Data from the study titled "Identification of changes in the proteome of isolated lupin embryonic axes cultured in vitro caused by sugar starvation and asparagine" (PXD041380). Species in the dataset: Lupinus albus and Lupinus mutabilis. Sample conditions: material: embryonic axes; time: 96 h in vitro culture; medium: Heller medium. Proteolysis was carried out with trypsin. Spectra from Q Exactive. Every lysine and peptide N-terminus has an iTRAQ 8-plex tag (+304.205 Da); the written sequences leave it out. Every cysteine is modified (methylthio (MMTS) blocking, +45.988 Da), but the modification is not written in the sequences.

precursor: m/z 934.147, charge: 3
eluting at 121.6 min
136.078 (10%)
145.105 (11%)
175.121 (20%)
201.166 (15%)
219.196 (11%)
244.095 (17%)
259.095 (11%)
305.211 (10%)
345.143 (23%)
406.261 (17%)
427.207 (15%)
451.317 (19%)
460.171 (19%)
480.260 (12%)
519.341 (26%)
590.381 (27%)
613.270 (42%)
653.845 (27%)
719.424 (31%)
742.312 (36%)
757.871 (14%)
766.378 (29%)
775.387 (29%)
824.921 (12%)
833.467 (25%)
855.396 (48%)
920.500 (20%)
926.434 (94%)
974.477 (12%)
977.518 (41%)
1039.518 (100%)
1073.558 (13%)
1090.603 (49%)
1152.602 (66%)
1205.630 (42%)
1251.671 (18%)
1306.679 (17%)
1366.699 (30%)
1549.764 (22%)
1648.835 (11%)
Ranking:
1. TLAENSGLDTQDVIIALEGEHDR (prob. 99%)
Formula: C111[13C]7H194N33[15N]O44
Calculated monoisotopic mass: 2799.4193 Da
Share of listed intensity explained: 79%
Protein: Putative T-complex protein 1, zeta subunit (Lalb_Chr06g0174641, A0A6A4QGL3)
Protein positions: 454-476
Peak identities:
1039.518: y9
926.434: y8
1152.602: y10
1090.603: b8
855.396: y7
1205.630: b9
613.270: y5
977.518: b7
742.312: y6
719.424: b4
1366.699: y12
590.381: b3
519.341: b2
833.467: b5
345.143: int(DTQ)
1549.764: b12
175.121: y1
920.500: b6
460.171: int(DTQD)
1251.671: y11
244.095: int(EN)
406.261: b1
1306.679: b10
427.207: y3
1648.835: b13
305.211: tag ion